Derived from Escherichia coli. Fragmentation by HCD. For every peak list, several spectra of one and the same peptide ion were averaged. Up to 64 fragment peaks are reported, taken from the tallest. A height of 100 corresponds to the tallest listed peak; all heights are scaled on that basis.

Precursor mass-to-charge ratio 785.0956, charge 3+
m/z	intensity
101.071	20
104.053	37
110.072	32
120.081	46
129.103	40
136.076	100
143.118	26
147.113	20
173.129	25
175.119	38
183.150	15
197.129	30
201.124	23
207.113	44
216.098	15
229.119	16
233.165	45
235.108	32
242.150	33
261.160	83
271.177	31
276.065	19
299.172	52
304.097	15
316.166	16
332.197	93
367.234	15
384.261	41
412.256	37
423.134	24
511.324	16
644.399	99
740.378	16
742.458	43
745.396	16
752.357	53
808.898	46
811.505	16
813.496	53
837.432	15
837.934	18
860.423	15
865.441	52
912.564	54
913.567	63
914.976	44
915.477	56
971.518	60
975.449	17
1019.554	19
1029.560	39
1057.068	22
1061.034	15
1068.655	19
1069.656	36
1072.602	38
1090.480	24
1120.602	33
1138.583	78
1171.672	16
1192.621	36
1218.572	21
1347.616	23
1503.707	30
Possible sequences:
#1 IGAGLLVLLGVEKDDDEQKANR (near certain, 99%)
PTMs: none; Molecular formula: C101H173N29O35; Theoretical neutral mass: 2352.2649 Da; From protein: D-aminoacyl-tRNA deacylase (dtd, P0A6M4); Species: Escherichia coli; Order taken from the database: G2-A3, G10-V11, E17-N21
Explained peaks: 175.119 is y1, 745.396 is y6, 860.423 is y7, 975.449 is y8, 1090.480 is y9, 1218.572 is y10, 1347.616 is y11, 1503.707 is y13, 752.357 is y13²⁺, 808.898 is y14²⁺, 865.441 is y15²⁺, 914.976 is y16²⁺, 971.518 is y17²⁺, 1120.602 is y21²⁺, 242.150 is b3, 299.172 is b4, 412.256 is b5, 1019.554 is y18-NH3²⁺, 143.118 is a2, 271.177 is a4, 384.261 is a5, 101.071 is imm. Q, 915.477 is y16²⁺ isotope